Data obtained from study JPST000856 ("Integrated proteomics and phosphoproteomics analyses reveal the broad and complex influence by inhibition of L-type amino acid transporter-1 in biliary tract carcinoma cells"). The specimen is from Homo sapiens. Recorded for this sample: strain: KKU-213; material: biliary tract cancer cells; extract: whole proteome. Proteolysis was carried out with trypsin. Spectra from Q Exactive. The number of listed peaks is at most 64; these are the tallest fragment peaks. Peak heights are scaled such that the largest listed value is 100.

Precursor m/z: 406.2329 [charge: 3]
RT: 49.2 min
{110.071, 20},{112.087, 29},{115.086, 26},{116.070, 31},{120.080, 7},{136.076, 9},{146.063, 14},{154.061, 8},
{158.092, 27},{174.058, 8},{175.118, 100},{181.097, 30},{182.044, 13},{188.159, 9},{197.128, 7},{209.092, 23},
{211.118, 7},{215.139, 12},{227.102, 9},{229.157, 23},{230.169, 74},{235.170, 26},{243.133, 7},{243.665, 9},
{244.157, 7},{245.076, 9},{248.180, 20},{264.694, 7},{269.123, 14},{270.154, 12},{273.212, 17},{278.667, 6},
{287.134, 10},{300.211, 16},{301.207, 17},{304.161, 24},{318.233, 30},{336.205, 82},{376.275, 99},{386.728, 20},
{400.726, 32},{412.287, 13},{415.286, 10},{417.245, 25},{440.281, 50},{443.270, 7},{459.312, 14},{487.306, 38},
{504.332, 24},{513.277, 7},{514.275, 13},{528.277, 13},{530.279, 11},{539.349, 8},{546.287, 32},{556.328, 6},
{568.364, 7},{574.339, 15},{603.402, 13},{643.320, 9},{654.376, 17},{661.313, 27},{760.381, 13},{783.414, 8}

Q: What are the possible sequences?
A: [TMT6plex]-ARVDELER [very high, 99%]

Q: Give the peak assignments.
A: Imm-R-NH3 (112.087); y1-NH3+ (158.092); y1+ (175.118); int(EL-CO) (215.139); b2++ (229.157); intact tag (230.169); int(EL) (243.133); int(DE) (245.076); a1+ (273.212); y2-NH3+ (287.134); b1+ (301.207); y2+ (304.161); b4++ (336.205); b5++ (400.726); y3+ (417.245); b2-NH3+ (440.281); b7-NH3++ (513.277); y4-H2O+ (528.277); b3-NH3+ (539.349); y4+ (546.287); b4-NH3+ (654.376); y5+ (661.313); y6+ (760.381); b5-NH3+ (783.414)

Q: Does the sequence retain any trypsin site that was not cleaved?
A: Missed cleavages: 1; C-terminal to R2.

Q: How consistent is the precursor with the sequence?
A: m/z calculated: 406.2331. Resulting error: -0.5 ppm.